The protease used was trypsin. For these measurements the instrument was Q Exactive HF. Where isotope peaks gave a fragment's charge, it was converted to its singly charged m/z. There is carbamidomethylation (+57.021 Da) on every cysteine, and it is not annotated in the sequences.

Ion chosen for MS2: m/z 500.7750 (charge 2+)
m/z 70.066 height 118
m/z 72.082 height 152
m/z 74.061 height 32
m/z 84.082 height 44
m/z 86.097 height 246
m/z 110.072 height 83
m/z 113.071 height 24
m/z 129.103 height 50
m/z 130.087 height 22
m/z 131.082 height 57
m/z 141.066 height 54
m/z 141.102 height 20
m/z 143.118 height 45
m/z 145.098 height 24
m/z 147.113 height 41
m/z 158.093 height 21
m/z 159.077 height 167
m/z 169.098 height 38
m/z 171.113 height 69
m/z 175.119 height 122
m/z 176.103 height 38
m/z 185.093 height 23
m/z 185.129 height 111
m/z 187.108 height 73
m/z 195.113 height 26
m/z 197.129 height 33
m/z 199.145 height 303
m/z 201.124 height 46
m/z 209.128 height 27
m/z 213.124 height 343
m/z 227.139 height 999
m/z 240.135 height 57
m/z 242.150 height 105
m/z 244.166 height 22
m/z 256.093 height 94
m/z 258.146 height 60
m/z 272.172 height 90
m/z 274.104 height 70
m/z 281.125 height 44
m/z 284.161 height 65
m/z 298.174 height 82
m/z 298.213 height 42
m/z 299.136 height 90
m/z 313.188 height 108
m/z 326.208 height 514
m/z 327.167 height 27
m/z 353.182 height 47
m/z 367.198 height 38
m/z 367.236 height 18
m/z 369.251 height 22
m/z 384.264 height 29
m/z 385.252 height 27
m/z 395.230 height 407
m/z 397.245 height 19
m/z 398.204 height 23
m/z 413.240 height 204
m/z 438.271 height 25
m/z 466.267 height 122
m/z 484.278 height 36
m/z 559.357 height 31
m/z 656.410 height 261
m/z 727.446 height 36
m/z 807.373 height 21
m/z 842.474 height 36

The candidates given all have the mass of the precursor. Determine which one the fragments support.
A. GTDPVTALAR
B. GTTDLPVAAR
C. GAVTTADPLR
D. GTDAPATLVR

D

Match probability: 99%
Fragment annotation: {"70.066": "imm. P", "72.082": "imm. V", "74.061": "imm. T", "86.097": "imm. L/I", "131.082": "a(2)", "141.066": "b(2)-H2O", "158.093": "y(1)-NH3", "159.077": "b(2)", "175.119": "y(1)", "240.135": "internal APA", "256.093": "b(3)-H2O", "274.104": "b(3)", "559.357": "y(5)", "656.410": "y(6)", "727.446": "y(7)", "842.474": "y(8)"}